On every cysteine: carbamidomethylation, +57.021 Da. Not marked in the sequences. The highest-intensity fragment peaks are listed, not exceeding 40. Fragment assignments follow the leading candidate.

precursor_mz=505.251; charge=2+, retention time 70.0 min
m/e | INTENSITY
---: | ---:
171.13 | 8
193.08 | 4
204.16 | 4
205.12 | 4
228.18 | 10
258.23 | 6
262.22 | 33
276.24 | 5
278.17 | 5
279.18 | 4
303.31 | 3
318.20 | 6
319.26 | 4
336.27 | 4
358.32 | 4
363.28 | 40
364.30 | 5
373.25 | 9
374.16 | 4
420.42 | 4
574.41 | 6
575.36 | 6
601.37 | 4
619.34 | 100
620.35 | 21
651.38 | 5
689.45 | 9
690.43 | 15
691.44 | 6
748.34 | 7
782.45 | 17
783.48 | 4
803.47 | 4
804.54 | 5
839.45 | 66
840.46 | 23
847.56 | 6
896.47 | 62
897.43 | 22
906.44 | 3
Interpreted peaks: y2 +SR (262.22); y5 +DLE (619.34); y6 +Y (782.45); y7 +G (839.45); y7^2 (420.42); y8 +G (896.47); b2 +LG (171.13); b3 +G (228.18); b7 (748.34); a4 (363.28); b4-18 or y3-18 (373.25); y5 iso1 (620.35); y6 iso1 (783.48); y7 iso1 (840.46); y8 iso1 (897.43)
Top hit: LGGYDLESR
Estimated confidence: 99%
Not ruled out: -
Modified residues: none
Elemental formula: C43H68N12O16
Monoisotopic mass: 1008.4876 Da
Bond coverage: 5 of 8
Precursor neutral mass: 1008.487 Da
Order not shown by the fragments: D5-E7, S8-R9

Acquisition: Recorded for this sample: organism: Bdellovibrio bacteriovorus; material: cells; extract: sucrose gradient top fraction (soluble cytosolic proteins); method: LTQ Orbitrap Velos, CID, 120 min stepped gradient. Digestion was done with trypsin. Dissociation method: CID. The fragment scans are low resolution (about ±0.5 m/z).